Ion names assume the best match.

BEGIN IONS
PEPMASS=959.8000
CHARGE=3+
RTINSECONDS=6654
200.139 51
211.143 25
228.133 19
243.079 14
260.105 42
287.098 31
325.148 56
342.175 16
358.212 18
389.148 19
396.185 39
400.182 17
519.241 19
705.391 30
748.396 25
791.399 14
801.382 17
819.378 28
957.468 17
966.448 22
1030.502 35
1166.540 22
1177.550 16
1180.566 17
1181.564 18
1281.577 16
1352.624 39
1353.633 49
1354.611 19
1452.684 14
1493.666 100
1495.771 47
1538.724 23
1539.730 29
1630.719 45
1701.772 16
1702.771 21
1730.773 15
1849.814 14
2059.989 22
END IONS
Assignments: y5 = 519.241 | y8 +GKN[+0.9840] = 819.378 | y9 +F = 966.448 | y11 +TL = 1180.566 | y13 +GD = 1352.624 | y15 +SV = 1538.724 | y16 +Y = 1701.772 | b2 +QV = 228.133 | b3 +N = 342.175 | b3-17 = 325.148 | b4-17 = 396.185 | b8-18 = 801.382 | a2 = 200.139 | internal PLF = 358.212 | y11 13C = 1181.564 | y13 13C = 1353.633 | y15 13C = 1539.730 | y16 13C = 1702.771
Putative IDs:
1) QVNAYATAPLFYSVGDTLFGKN[+0.9840]GEDAK (confidence 0.85)
Mods: deamidation on N22; Elemental formula: C130H193N31O43; Monoisotopic mass: 2876.3869 Da; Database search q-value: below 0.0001; Species: Streptococcus mutans; Observed mass: 2876.378 Da

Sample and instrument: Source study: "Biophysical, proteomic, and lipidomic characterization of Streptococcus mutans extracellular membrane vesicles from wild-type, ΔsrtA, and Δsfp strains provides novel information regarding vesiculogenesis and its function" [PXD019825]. Organism(s): Streptococcus mutans serotype C. Digested with trypsin. The measurements were made on Q Exactive HF.